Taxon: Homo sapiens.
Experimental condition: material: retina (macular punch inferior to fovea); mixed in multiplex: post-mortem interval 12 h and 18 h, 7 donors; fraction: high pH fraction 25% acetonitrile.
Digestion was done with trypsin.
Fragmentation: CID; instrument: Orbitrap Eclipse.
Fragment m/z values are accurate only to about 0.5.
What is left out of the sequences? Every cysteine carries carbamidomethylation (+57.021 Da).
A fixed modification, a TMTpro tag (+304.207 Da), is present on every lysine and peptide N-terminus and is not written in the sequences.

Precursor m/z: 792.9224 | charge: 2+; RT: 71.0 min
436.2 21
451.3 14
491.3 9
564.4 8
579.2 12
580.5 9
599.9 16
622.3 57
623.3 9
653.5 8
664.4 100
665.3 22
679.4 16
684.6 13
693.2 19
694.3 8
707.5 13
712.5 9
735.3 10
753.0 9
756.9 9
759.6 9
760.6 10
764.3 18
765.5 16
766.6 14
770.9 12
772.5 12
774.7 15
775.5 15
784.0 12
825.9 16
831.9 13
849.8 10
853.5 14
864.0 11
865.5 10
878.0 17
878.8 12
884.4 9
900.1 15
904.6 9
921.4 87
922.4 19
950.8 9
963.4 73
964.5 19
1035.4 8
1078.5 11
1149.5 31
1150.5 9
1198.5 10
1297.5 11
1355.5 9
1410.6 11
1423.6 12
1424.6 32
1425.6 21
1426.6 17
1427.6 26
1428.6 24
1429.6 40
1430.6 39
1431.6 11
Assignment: MADALDNYVIR - secure, 99%
Modifications: only the fixed ones; Calculated monoisotopic mass: 1583.8302 Da; Share of listed intensity explained: 44%
Fragment annotation: y5 at 664.4; b6 at 921.4; y8 at 963.4; b3 at 622.3; y10 at 1149.5; b1 at 436.2; y8 isotope at 964.5; b4 at 693.2; b6 isotope at 922.4; prec-H2O^2 at 784.0; b10 at 1410.6; y9 at 1078.5; b9 at 1297.5; b8 at 1198.5; y10 isotope at 1150.5; b3 isotope at 623.3; b7 at 1035.4; b4 isotope at 694.3